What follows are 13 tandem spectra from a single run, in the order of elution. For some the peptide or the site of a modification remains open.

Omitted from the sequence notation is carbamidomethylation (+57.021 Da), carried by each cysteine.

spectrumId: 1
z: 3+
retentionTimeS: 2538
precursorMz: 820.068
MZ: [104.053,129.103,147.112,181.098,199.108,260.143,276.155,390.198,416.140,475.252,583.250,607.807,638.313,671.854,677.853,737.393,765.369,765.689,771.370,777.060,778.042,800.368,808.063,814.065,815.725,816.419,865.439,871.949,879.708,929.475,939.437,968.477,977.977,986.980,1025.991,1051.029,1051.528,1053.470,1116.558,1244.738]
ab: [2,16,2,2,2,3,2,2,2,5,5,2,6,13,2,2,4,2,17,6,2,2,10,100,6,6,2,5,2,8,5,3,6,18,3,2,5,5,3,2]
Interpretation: EPMKDDITGEPLIRRSDDNEK
Est. probability: 90%
Other possibilities: none found
Formula: C101H168N30O39S; Calculated monoisotopic mass: 2457.1806 Da; Intensity explained: 69%
Interpreted peaks: 147.112 y(1) +K; 276.155 y(2) +E; 390.198 y(3) +N; 671.854 y(11) 2+; 871.949 y(15) 2+; 929.475 y(16) 2+ +D; 986.980 y(17) 2+ +D; 1051.029 y(18) 2+ +K; 1116.558 y(19) 2+ +M; 129.103 y(1)-H2O; 977.977 y(17)-H2O 2+; 583.250 b(5)-H2O; 968.477 b(17)-H2O 2+; 1025.991 b(18)-H2O 2+; 199.108 a(2); 814.065 prec-H2O 3+; 260.143 internal MK; 104.053 imm. M; 1051.528 y(18) 2+ M+1

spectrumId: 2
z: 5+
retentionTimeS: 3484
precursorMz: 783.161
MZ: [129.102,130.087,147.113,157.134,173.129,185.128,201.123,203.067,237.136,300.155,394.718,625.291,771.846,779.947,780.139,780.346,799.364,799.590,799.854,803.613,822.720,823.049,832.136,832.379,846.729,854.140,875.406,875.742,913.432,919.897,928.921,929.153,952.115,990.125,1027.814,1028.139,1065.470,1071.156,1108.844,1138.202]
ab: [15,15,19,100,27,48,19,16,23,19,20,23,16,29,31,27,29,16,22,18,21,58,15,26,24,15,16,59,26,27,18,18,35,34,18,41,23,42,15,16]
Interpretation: ALDSNSLENDDLSAPGREPGHFNPESREDTRGGN[Deamidated]EK
Est. probability: 30%
Other possibilities: ALDSN[Deamidated]SLENDDLSAPGREPGHFNPESREDTRGGNEK - 20%; ALDSNSLEN[Deamidated]DDLSAPGREPGHFNPESREDTRGGNEK - 20%; ALDSNSLENDDLSAPGREPGHFN[Deamidated]PESREDTRGGNEK - 10%
Interpreted peaks (first sequence): 147.113 y(1) +K; 625.291 y(11) 2+; 823.049 y(22) 3+; 846.729 y(23) 3+ +A; 875.742 y(24) 3+ +S; 913.432 y(25) 3+ +L; 990.125 y(27) 3+ +DD; 1028.139 y(28) 3+ +N; 1071.156 y(29) 3+ +E; 1108.844 y(30) 3+ +L; 185.128 b(2) +AL; 300.155 b(3) +D; 129.102 y(1)-H2O; 130.087 y(1)-NH3; 928.921 y(16)-NH3 2+; 157.134 a(2); 173.129 internal SL-CO; 201.123 internal SL; 203.067 internal DS

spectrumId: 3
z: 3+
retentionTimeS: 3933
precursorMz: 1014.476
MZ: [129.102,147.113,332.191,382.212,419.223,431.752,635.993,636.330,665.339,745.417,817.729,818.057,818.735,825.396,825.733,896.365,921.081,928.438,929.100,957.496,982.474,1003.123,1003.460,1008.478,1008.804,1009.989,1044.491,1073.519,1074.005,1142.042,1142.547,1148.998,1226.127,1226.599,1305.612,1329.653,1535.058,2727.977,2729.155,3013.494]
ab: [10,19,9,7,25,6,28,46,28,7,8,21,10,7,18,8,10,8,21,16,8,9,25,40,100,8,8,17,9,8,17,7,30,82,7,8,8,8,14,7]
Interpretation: EESSGTPAHQMNLRGCEVTPDVNISGQK
Est. probability: 90%
Other possibilities: none found
Formula: C123H201N39O47S2; Calculated monoisotopic mass: 3040.3978 Da; Intensity explained: 21%
Interpreted peaks: 147.113 y(1) +K; 332.191 y(3) +GQ; 419.223 y(4) +S; 745.417 y(7) +VNI; 957.496 y(9) +PD; 1073.519 y(19) 2+; 1142.042 y(20) 2+ +H; 928.438 y(26) 3+; 896.365 b(9); 1148.998 b(21) 2+; 129.102 y(1)-H2O; 1142.547 y(20) 2+ M+1

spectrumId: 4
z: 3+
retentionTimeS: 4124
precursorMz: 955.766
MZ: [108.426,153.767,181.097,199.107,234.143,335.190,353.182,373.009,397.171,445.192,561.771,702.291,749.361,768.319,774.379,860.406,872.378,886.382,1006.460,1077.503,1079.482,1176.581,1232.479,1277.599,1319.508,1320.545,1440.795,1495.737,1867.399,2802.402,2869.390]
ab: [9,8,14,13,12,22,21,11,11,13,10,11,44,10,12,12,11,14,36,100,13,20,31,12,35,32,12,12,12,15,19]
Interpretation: [Carbamyl]-TTDEGAKNNEESPTATVAEQGEDITSK
Est. probability: 90%
Other possibilities: none found
Formula: C114H185N33O53; Calculated monoisotopic mass: 2864.2795 Da; Intensity explained: 60%
Interpreted peaks: 234.143 y(2) +SK; 335.190 y(3) +T; 749.361 y(7); 1006.460 y(9) +EQ; 1077.503 y(10) +A; 1176.581 y(11) +V; 1277.599 y(12) +T; 1232.479 b(11); 1319.508 b(12) +S; 860.406 y(8)-NH3; 886.382 b(17)-NH3 2+; 181.097 internal PT-H2O; 199.107 internal PT

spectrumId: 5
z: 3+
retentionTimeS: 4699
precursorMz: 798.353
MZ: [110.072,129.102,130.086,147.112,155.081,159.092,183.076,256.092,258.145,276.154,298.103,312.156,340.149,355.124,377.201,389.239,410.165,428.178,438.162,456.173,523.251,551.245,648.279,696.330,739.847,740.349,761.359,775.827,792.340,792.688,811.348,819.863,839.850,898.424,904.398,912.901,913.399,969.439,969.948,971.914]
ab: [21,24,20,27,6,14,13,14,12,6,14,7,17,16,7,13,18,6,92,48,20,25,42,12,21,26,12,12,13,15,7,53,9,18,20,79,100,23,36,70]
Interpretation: [Gln->pyro-Glu]-QADGTIWCSHENLHQEDLEK
Est. probability: 99%
Other possibilities: none found
Formula: C101H149N29O37S; Calculated monoisotopic mass: 2392.0390 Da; Intensity explained: 74%
Interpreted peaks: 147.112 y(1) +K; 276.154 y(2) +E; 389.239 y(3) +L; 761.359 y(6) +QED; 898.424 y(7) +H; 696.330 y(11) 2+; 739.847 y(12) 2+ +S; 819.863 y(13) 2+ +C; 912.901 y(14) 2+ +W; 969.439 y(15) 2+ +I; 183.076 b(2) +[Gln->pyro-Glu]-QA; 298.103 b(3) +D; 355.124 b(4) +G; 456.173 b(5) +T; 129.102 y(1)-H2O; 130.086 y(1)-NH3; 258.145 y(2)-H2O; 811.348 y(13)-NH3 2+; 438.162 b(5)-H2O; 551.245 b(6)-H2O; 155.081 a(2); 428.178 a(5); 110.072 imm. H; 159.092 imm. W; 740.349 y(12) 2+ M+1; 913.399 y(14) 2+ M+1; 969.948 y(15) 2+ M+1

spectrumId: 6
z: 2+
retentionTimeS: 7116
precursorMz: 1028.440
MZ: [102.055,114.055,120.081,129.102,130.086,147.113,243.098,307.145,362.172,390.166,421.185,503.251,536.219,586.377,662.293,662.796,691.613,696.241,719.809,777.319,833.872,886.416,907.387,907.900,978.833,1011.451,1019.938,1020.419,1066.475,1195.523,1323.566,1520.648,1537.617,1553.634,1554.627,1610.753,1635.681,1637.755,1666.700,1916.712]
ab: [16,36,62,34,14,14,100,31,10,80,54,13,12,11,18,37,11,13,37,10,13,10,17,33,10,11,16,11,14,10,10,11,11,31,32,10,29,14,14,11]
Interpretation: [Acetyl]-AEFLDDQETRLCDNCK
Est. probability: 99%
Other possibilities: none found
Formula: C83H130N24O33S2; Calculated monoisotopic mass: 2054.8674 Da; Intensity explained: 81%
Interpreted peaks: 147.113 y(1) +K; 307.145 y(2) +C; 421.185 y(3) +N; 536.219 y(4) +D; 696.241 y(5) +C; 1066.475 y(8) +TRL; 1195.523 y(9) +E; 1323.566 y(10) +Q; 662.293 y(10) 2+; 719.809 y(11) 2+ +D; 1553.634 y(12) +D; 777.319 y(12) 2+; 1666.700 y(13) +L; 833.872 y(13) 2+; 907.387 y(14) 2+ +F; 114.055 b(1) +[Acetyl]-A; 243.098 b(2) +E; 390.166 b(3) +F; 503.251 b(4) +L; 1520.648 b(12); 1635.681 b(13) +D; 129.102 y(1)-H2O; 130.086 y(1)-NH3; 362.172 a(3); 1019.938 prec-NH3 2+; 102.055 imm. E; 120.081 imm. F; 1554.627 y(12) M+1

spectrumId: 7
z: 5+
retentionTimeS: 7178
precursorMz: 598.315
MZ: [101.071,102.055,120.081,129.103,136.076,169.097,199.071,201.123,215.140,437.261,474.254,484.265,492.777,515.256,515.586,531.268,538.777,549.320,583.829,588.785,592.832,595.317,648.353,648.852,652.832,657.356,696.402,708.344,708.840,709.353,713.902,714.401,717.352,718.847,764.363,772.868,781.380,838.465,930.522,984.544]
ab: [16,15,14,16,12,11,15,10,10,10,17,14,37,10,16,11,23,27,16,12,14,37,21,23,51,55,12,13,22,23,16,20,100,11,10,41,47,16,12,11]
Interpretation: KIRELESQISELQEDLESERASRNK
Est. probability: 90%
Other possibilities: none found
Formula: C123H211N39O47; Calculated monoisotopic mass: 2986.5320 Da; Intensity explained: 77%
Interpreted peaks: 474.254 y(8) 2+; 538.777 y(9) 2+ +E; 595.317 y(10) 2+ +L; 652.832 y(11) 2+ +D; 717.352 y(12) 2+ +E; 781.380 y(13) 2+ +Q; 984.544 b(8); 492.777 b(8) 2+; 549.320 b(9) 2+ +I; 592.832 b(10) 2+ +S; 657.356 b(11) 2+ +E; 713.902 b(12) 2+ +L; 129.103 y(1)-H2O; 714.401 y(6)-NH3; 708.344 y(12)-H2O 2+; 708.840 y(12)-NH3 2+; 772.868 y(13)-NH3 2+; 484.265 b(8)-NH3 2+; 583.829 b(10)-H2O 2+; 648.353 b(11)-H2O 2+; 201.123 internal IS; 101.071 imm. Q; 102.055 imm. E; 648.852 b(11)-H2O 2+ M+1

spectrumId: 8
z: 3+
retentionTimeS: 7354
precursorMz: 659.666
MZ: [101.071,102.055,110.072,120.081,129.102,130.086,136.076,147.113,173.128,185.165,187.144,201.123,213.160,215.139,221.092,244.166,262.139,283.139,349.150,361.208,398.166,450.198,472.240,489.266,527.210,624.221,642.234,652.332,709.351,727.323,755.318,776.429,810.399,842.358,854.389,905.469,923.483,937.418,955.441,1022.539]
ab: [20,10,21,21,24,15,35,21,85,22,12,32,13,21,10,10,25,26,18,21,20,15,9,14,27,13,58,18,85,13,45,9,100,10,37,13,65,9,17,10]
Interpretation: SLPGQN[Deamidated]EDLVLTGYQVDK
Est. probability: 60%
Other possibilities: SLPGQ[Deamidated]NEDLVLTGYQVDK - 40%
Interpreted peaks (first sequence): 147.113 y(1) +K; 262.139 y(2) +D; 361.208 y(3) +V; 489.266 y(4) +Q; 652.332 y(5) +Y; 709.351 y(6) +G; 810.399 y(7) +T; 923.483 y(8) +L; 201.123 b(2) +SL; 727.323 b(7); 842.358 b(8) +D; 955.441 b(9) +L; 129.102 y(1)-H2O; 130.086 y(1)-NH3; 472.240 y(4)-NH3; 905.469 y(8)-H2O; 937.418 b(9)-H2O; 173.128 a(2); 185.165 internal LV-CO; 187.144 internal LT-CO; 213.160 internal LV; 215.139 internal LT; 221.092 internal GY; 283.139 internal PGQ; 349.150 internal GYQ; 398.166 internal PGQN[Deamidated]; 450.198 internal TGYQ; 527.210 internal PGQN[Deamidated]E; 642.234 internal PGQN[Deamidated]ED; 101.071 imm. Q; 102.055 imm. E; 136.076 imm. Y

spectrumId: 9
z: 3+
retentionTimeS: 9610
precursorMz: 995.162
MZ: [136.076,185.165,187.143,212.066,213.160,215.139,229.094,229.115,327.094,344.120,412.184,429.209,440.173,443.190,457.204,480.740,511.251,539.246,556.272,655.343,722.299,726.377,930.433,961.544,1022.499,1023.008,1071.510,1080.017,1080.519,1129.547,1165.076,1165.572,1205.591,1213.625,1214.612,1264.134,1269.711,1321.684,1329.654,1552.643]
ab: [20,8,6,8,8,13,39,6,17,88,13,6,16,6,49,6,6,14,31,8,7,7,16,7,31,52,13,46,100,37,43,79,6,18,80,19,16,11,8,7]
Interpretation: NNDLVVAVN[Deamidated]GESVETLDHDSVVEMIRK
Est. probability: 90%
Other possibilities: none found
Formula: C125H207N35O47S; Calculated monoisotopic mass: 2982.4604 Da; Intensity explained: 87%
Interpreted peaks: 961.544 y(8); 1213.625 y(10) +HD; 1022.499 y(18) 2+; 1080.017 y(19) 2+ +N[Deamidated]; 1129.547 y(20) 2+ +V; 1165.076 y(21) 2+ +A; 1214.612 y(22) 2+ +V; 1264.134 y(23) 2+ +V; 229.094 b(2) +NN; 344.120 b(3) +D; 457.204 b(4) +L; 556.272 b(5) +V; 655.343 b(6) +V; 726.377 b(7) +A; 1071.510 y(19)-NH3 2+; 1205.591 y(22)-H2O 2+; 212.066 b(2)-NH3; 327.094 b(3)-NH3; 440.173 b(4)-NH3; 539.246 b(5)-NH3; 429.209 a(4); 185.165 internal LV-CO; 187.143 internal TL-CO; 213.160 internal LV; 215.139 internal TL; 1023.008 y(18) 2+ M+1; 1080.519 y(19) 2+ M+1; 1165.572 y(21) 2+ M+1

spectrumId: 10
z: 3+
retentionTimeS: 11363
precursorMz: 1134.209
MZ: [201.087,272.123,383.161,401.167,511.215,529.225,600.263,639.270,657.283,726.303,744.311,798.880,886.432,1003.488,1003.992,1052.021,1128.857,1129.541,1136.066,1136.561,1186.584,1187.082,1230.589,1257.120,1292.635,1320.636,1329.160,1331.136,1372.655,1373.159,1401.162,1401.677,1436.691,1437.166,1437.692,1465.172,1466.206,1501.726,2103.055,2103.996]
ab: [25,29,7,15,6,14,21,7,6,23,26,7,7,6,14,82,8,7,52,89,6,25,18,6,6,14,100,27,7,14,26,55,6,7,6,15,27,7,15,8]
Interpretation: AEAEAGAGSPTSTPAPPEALSSEMSELSARLEEK
Est. probability: 90%
Other possibilities: none found
Formula: C141H230N38O57S; Calculated monoisotopic mass: 3399.5988 Da; Intensity explained: 73%
Interpreted peaks: 1292.635 y(11); 1003.488 y(18) 2+; 2103.055 y(19) +P; 1052.021 y(19) 2+; 1136.066 y(21) 2+ +PA; 1186.584 y(22) 2+ +T; 1329.160 y(25) 2+ +PTS; 1372.655 y(26) 2+ +S; 1401.162 y(27) 2+ +G; 1436.691 y(28) 2+ +A; 201.087 b(2) +AE; 272.123 b(3) +A; 401.167 b(4) +E; 529.225 b(6) +AG; 600.263 b(7) +A; 657.283 b(8) +G; 744.311 b(9) +S; 1320.636 y(25)-NH3 2+; 383.161 b(4)-H2O; 511.215 b(6)-H2O; 639.270 b(8)-H2O; 726.303 b(9)-H2O; 1003.992 y(18) 2+ M+1; 1136.561 y(21) 2+ M+1; 1373.159 y(26) 2+ M+1

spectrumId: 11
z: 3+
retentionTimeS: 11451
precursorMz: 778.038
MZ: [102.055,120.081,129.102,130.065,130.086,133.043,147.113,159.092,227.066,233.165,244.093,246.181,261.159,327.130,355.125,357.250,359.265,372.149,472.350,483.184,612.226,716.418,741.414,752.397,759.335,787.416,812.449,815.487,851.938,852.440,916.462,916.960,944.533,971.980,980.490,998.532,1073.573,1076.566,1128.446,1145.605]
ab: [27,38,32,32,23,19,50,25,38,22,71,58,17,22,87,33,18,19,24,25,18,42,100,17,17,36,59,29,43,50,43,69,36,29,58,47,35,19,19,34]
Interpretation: ENQ[Deamidated]QEEARCLEEVEDLIVK
Est. probability: 75%
Other possibilities: EN[Deamidated]QQEEARCLEEVEDLIVK - 20%
Interpreted peaks (first sequence): 147.113 y(1) +K; 246.181 y(2) +V; 359.265 y(3) +I; 472.350 y(4) +L; 716.418 y(6) +ED; 815.487 y(7) +V; 944.533 y(8) +E; 1073.573 y(9) +E; 787.416 y(13) 2+; 851.938 y(14) 2+ +E; 916.462 y(15) 2+ +E; 980.490 y(16) 2+ +Q; 244.093 b(2) +EN; 129.102 y(1)-H2O; 130.086 y(1)-NH3; 971.980 y(16)-NH3 2+; 227.066 b(2)-NH3; 355.125 b(3)-H2O; 483.184 b(4)-H2O; 612.226 b(5)-H2O; 1128.446 b(9)-H2O; 102.055 a(1); 372.149 internal NQ[Deamidated]Q; 133.043 imm. C(cam); 852.440 y(14) 2+ M+1; 916.960 y(15) 2+ M+1

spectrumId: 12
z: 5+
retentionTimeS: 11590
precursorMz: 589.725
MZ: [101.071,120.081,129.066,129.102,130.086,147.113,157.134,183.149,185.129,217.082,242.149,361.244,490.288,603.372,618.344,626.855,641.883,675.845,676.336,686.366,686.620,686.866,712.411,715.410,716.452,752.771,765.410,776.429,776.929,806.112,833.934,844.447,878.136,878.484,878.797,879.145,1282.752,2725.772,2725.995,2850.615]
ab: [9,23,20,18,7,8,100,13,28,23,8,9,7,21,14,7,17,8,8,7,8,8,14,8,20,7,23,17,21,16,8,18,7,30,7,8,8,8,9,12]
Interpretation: ALGATDCLNPRDLHKPIQEVIIELTK
Est. probability: 90%
Other possibilities: none found
Formula: C129H218N36O40S; Calculated monoisotopic mass: 2943.5852 Da; Intensity explained: 57%
Interpreted peaks: 147.113 y(1) +K; 361.244 y(3) +LT; 490.288 y(4) +E; 603.372 y(5) +I; 716.452 y(6) +I; 1282.752 y(11); 641.883 y(11) 2+; 752.771 y(19) 3+; 806.112 y(20) 3+ +C; 844.447 y(21) 3+ +D; 878.136 y(22) 3+ +T; 185.129 b(2) +AL; 242.149 b(3) +G; 129.102 y(1)-H2O; 130.086 y(1)-NH3; 157.134 a(2); 129.066 internal GA; 217.082 internal TD; 101.071 imm. Q

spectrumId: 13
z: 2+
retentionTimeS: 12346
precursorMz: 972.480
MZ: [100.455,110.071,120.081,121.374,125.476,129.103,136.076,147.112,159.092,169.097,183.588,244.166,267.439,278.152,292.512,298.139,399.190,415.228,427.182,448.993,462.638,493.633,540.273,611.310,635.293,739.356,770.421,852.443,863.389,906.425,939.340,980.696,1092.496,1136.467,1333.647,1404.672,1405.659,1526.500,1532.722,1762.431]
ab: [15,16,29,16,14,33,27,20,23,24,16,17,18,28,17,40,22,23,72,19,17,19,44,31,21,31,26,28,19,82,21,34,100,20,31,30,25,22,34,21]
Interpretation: PAEELAQLWAAEELDMK
Est. probability: 99%
Other possibilities: none found
Formula: C86H134N20O29S; Calculated monoisotopic mass: 1942.9346 Da; Intensity explained: 56%
Interpreted peaks: 147.112 y(1) +K; 278.152 y(2) +M; 906.425 y(8); 1092.496 y(9) +W; 1333.647 y(11) +QL; 1404.672 y(12) +A; 169.097 b(2) +PA; 298.139 b(3) +E; 427.182 b(4) +E; 540.273 b(5) +L; 611.310 b(6) +A; 739.356 b(7) +Q; 852.443 b(8) +L; 129.103 y(1)-H2O; 399.190 a(4); 159.092 imm. W

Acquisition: Sample species: Homo sapiens. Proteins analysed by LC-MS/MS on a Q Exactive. Sample conditions: method: Q Exactive, LC-MS/MS. Enzymatic digestion was performed using trypsin. The spectra were recorded with HCD fragmentation.